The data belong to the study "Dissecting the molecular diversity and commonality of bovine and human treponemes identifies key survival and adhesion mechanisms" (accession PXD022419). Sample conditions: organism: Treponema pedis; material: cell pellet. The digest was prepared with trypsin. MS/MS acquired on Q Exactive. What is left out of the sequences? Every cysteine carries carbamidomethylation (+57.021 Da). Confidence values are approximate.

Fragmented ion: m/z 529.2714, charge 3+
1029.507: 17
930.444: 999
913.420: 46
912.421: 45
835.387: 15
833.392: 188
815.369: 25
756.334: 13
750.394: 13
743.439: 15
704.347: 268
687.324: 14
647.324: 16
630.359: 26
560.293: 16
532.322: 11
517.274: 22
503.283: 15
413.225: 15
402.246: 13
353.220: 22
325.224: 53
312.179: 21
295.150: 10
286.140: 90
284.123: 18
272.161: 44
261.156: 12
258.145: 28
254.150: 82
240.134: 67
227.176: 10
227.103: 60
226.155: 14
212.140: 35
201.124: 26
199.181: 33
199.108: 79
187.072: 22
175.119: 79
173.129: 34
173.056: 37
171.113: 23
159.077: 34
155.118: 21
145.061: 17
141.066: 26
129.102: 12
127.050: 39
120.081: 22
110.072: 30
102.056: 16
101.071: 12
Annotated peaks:
y1 +R: 175.12
y2 +H: 312.18
y3 +T: 413.23
y4 +F: 560.29
y5 +S: 647.32
y6 +G: 704.35
y7 +E: 833.39
y8 +P: 930.44
y9 +V: 1029.51
b2 +GD: 173.06
b3 +I: 286.14
y2-NH3: 295.15
y6-NH3: 687.32
y7-H2O: 815.37
y8-H2O: 912.42
y8-NH3: 913.42
a2: 145.06
a3: 258.15
internal-GT-H2O: 141.07
internal-GT: 159.08
internal-LG: 171.11
internal-TV-CO: 173.13
internal-EG: 187.07
internal-PE-CO: 199.11
internal-IL-CO: 199.18
internal-TV: 201.12
internal-PE: 227.10
internal-IL: 227.18
internal-LGT-H2O: 254.15
internal-LGT: 272.16
internal-PEG: 284.12
immonium E: 102.06
immonium H: 110.07
immonium F: 120.08
Rank 1: GDILGTVPEGSFTHR (high)
Mods: none | Formula: C69H108N20O23 | Bonds covered: 11 of 14 | Protein match: V-type ATP synthase alpha chain (atpA, S6A0N7) | Protein positions: 136-150 | Measured neutral mass: 1584.792 Da